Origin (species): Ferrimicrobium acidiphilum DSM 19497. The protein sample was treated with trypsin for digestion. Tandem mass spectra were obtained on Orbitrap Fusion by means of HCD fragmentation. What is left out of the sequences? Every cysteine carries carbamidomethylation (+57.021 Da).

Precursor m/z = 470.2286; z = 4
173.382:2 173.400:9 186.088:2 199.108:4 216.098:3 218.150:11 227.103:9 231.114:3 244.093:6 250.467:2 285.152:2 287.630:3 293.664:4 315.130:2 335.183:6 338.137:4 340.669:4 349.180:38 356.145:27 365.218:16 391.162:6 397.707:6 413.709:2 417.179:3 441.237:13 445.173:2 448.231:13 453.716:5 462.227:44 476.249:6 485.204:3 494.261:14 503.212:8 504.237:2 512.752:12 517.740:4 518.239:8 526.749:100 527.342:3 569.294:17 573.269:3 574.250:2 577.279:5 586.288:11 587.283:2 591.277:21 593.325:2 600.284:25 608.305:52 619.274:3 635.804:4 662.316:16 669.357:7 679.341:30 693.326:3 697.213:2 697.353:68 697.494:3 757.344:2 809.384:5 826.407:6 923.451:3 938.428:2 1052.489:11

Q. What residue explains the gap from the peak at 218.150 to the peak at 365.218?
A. The distance between the peaks is 147.068, which fits the residue mass of phenylalanine (F), 147.068.

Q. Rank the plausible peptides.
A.
1. RFHQQPEEFANEFAK (very high, 99%)

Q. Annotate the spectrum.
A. 186.088 = int. AN; 199.108 = int. PE-CO; 216.098 = int. NE-CO; 218.150 = y2; 227.103 = int. PE; 244.093 = int. NE; 285.152 = b4 2+; 315.130 = int. ANE; 338.137 = int. PEE-H2O; 340.669 = b5-NH3 2+; 349.180 = b5 2+; 356.145 = int. PEE; 365.218 = y3; 391.162 = int. NEF; 397.707 = b6 2+; 413.709 = y7 2+; 441.237 = b3; 453.716 = b7-NH3 2+; 462.227 = b7 2+; 476.249 = y4-H2O; 494.261 = y4; 503.212 = int. PEEF; 517.740 = b8-H2O 2+; 518.239 = b8-NH3 2+; 526.749 = b8 2+; 569.294 = b4; 574.250 = int. PEEFA; 591.277 = y10 2+; 600.284 = b9 2+; 608.305 = y5; 635.804 = b10 2+; 662.316 = y6-NH3; 669.357 = a5; 679.341 = y6; 697.353 = b5; 757.344 = b12 2+; 809.384 = y7-NH3; 826.407 = y7; 923.451 = b7; 938.428 = y8-NH3; 1052.489 = b8

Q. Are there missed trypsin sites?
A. 1 missed: after R1.

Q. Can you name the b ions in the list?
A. b3, b4, b5, b6, b7, b8, b9, b10 and b12.

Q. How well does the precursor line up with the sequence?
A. Calculated m/z: 470.2287; error: -0.2 ppm.